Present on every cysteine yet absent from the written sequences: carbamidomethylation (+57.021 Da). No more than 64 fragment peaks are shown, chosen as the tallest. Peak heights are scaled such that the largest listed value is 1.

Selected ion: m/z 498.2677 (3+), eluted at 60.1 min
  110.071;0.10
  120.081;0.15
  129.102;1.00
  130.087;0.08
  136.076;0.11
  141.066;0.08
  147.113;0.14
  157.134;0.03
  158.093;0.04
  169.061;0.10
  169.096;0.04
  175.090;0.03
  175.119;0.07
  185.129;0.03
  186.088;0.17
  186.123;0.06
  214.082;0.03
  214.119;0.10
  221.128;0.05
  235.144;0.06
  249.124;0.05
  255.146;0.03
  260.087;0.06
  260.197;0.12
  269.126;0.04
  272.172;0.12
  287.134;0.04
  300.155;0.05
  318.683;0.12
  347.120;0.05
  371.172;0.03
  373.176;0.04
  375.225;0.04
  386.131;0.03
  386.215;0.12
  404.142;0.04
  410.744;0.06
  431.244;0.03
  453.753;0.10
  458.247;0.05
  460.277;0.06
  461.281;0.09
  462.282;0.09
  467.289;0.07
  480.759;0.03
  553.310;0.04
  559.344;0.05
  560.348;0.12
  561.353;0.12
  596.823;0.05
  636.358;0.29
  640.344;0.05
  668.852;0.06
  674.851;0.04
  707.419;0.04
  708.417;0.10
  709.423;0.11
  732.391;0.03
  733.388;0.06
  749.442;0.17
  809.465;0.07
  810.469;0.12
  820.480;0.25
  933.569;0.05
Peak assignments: nothing assigned
Sequences that fit: no reliable match

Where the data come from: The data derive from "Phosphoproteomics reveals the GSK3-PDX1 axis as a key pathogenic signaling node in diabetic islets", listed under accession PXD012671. Species in the dataset: Homo sapiens and Mus musculus. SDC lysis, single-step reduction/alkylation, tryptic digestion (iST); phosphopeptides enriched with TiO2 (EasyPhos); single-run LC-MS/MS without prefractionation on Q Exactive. The sample: material: pancreatic islets. The enzyme used for digestion was trypsin. Instrument = Q Exactive; fragmentation = HCD.